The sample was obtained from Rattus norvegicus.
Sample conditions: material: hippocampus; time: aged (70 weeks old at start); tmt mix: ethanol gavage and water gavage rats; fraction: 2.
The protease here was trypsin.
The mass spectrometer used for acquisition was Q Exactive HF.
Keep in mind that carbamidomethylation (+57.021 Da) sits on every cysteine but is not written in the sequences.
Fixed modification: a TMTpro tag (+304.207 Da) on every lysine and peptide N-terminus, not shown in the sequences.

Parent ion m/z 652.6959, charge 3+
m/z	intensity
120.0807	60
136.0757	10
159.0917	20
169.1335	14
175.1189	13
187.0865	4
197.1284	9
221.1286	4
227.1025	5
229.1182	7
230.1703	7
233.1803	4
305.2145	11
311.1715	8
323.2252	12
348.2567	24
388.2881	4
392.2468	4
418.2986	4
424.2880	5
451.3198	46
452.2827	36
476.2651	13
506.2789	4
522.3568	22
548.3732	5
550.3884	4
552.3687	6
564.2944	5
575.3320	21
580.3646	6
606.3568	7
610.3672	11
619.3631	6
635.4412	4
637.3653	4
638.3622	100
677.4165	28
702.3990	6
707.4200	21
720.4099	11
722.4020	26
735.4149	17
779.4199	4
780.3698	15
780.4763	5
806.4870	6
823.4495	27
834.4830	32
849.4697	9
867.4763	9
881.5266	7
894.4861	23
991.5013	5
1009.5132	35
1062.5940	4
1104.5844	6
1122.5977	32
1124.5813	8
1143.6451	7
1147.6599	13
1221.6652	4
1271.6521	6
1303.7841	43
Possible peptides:
#1 FWPVLDATFVMVAR 0.99
Molecular formula: C88[13C]7H143N19[15N]2O21S
Monoisotopic mass: 1955.0664 Da
Error: -0.3 ppm
Intensity explained: 59%
Cleavages seen: 11 of 13
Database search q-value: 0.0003
Order not fixed by the main ion series: M11-A13
Peaks accounted for:
  120.0807 imm(F)
  159.0917 imm(W)
  169.1335 int. PV-CO
  175.1189 y1
  197.1284 int. PV
  229.1182 int. LD
  305.2145 tag ion
  424.2880 a1
  452.2827 b1
  476.2651 y4
  575.3320 y5
  610.3672 a2
  638.3622 b2
  707.4200 a3
  722.4020 y6
  735.4149 b3
  806.4870 a4
  823.4495 y7
  834.4830 b4
  894.4861 y8
  991.5013 y9-H2O
  1009.5132 y9
  1062.5940 b6
  1104.5844 y10-H2O
  1122.5977 y10
  1221.6652 y11